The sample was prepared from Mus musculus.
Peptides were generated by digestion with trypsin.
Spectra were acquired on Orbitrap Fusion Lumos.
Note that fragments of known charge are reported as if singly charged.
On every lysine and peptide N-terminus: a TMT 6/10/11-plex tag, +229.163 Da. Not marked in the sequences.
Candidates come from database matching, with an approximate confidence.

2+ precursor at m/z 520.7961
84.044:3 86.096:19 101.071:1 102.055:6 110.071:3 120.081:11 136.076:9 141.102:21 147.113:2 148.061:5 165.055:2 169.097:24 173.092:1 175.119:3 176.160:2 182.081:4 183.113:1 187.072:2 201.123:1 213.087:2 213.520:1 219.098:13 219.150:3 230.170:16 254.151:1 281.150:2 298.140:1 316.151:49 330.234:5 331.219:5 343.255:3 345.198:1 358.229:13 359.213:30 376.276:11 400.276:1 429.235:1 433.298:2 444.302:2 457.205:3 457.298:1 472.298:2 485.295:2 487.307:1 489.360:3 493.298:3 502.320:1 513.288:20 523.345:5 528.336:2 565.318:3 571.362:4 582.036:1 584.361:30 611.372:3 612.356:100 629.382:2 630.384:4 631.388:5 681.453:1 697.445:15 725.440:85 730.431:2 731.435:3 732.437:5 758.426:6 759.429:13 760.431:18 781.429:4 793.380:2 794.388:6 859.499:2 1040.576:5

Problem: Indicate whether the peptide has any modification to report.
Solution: Yes, as follows: deamidation on Q8.

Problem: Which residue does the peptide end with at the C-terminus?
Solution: Glutamine, written Q.

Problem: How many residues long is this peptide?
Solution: It has 8 residues.

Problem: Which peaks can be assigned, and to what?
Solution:
mz,ion
84.044,immonium E-H2O
86.096,immonium L/I
102.055,immonium E
141.102,int. PA-CO
148.061,y1
169.097,int. PA
219.098,y2
230.170,cleaved tag
254.151,int. PGV
298.140,y3-H2O
316.151,y3
331.219,a1
359.213,b1
429.235,y4
485.295,a3
513.288,b3
584.361,a4
612.356,b4
697.445,a5
725.440,b5

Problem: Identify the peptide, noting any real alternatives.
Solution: {"EPGVLPAQ[Deamidated]": "99%"}

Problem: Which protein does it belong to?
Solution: 1-acyl-sn-glycerol-3-phosphate acyltransferase beta (Agpat2, Q8K3K7), residues 271 to 278.

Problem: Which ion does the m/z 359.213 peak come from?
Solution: The peak at m/z 359.213 is assigned to b1, which represents the first residue (E), charge 1+.